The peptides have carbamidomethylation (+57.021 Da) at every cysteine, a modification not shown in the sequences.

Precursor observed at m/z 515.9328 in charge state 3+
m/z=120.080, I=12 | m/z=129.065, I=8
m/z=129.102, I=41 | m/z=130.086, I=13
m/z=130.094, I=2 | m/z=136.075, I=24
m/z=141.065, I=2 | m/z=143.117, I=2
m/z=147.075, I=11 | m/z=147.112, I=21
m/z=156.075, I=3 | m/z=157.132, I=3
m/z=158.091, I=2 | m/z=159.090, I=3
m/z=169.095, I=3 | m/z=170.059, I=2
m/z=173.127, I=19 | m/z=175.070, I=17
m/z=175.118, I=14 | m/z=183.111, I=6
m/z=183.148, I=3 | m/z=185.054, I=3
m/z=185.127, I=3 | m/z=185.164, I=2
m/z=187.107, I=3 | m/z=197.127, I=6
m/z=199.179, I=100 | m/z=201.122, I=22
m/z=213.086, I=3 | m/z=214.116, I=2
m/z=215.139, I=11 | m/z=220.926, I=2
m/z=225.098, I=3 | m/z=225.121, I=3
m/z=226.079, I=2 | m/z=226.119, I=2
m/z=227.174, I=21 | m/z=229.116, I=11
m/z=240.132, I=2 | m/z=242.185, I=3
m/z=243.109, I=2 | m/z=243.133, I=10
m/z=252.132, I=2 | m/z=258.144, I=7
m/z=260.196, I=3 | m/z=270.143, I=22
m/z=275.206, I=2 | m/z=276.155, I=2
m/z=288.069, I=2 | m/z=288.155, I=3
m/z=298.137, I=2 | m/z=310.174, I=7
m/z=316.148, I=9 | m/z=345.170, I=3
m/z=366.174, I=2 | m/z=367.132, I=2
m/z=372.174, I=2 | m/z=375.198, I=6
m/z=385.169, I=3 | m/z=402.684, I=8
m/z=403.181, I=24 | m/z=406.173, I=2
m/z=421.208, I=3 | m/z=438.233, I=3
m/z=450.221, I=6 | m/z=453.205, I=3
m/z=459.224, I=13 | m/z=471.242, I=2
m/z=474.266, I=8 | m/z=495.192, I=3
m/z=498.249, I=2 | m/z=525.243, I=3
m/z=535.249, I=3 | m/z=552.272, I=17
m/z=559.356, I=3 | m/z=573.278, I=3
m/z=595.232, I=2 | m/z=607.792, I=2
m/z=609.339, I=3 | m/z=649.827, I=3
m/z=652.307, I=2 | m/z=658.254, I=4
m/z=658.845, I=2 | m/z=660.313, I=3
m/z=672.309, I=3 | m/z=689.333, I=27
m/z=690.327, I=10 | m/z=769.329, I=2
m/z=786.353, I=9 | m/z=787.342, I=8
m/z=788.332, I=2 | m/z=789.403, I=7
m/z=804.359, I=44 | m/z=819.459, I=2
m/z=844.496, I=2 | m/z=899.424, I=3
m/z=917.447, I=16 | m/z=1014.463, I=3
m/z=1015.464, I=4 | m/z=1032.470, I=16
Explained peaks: 147.112 [y1 +K], 310.174 [y2 +Y], 438.233 [y3 +Q], 552.272 [y4 +N], 689.333 [y5 +H], 345.170 [y5^2], 804.359 [y6 +D], 402.684 [y6^2], 917.447 [y7 +I], 459.224 [y7^2], 1032.470 [y8 +D], 573.278 [y9^2 +L], 660.313 [y11^2 +SS], 227.174 [b2 +LL], 129.102 [y1-18], 130.086 [y1-17], 147.075 [y2-17^2], 421.208 [y3-17], 535.249 [y4-17], 672.309 [y5-17], 786.353 [y6-18], 787.342 [y6-17], 899.424 [y7-18], 450.221 [y7-18^2], 1014.463 [y8-18], 607.792 [y10-18^2], 199.179 [a2], 173.127 [internal LS-28], 175.070 [internal SS], 183.111 [internal LS-18], 201.122 [internal LS], 229.116 [internal LD], 243.109 [internal NQ], 270.143 [internal LSS-18], 288.155 [internal LSS], 298.137 [internal SLD-18], 316.148 [internal SLD], 366.174 [internal IDH], 367.132 [internal DHN], 403.181 [internal SSLD], 406.173 [internal NQY], 495.192 [internal DHNQ], 136.075 [imm Y], 1015.464 [y8-18+i]
Call: LLSSLDIDHNQYK
Confidence: high
Calculated monoisotopic mass: 1544.7835 Da; Share of listed intensity explained: 73%

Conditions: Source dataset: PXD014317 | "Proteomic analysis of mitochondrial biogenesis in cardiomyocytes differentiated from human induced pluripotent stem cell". The study covers Homo sapiens and Mus musculus. Sample conditions: material: iPSC-derived cardiomyocytes; time: day 115 of differentiation; extract: mitochondria-enriched protein extract. Proteins were digested with trypsin. For these measurements the instrument was Q Exactive.